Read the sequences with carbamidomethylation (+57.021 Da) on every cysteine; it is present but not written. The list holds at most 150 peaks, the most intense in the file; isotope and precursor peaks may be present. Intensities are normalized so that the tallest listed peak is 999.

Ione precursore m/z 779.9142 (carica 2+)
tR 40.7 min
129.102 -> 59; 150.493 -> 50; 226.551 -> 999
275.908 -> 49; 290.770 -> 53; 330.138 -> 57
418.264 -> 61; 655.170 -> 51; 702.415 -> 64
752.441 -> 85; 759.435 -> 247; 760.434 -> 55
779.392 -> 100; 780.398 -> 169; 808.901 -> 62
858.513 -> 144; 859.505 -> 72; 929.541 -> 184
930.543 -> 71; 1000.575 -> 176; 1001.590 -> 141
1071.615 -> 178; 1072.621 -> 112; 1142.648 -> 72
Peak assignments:
y1-H2O	129.102
b4	330.138
y4	418.264
y8	702.415
y9	759.435
y9 M+1	760.434
y10	858.513
y11	929.541
y11 M+1	930.543
y12	1000.575
y13	1071.615
y13 M+1	1072.621
y14	1142.648
Putative peptide: SGANSAAAAVGGAGVTGLK [very high]
Modifications: none | Precursor error: +1.8 ppm | Backbone bonds with an ion: 9 of 18 | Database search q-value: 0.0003 | Residues the ladder does not order: S1-N4, G12-V15, T16-K19

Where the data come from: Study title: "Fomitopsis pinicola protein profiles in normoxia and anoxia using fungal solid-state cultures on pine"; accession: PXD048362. The sample was prepared from Fomitopsis pinicola. Proteolytic enzyme: trypsin. Instrument used: Orbitrap Exploris 480.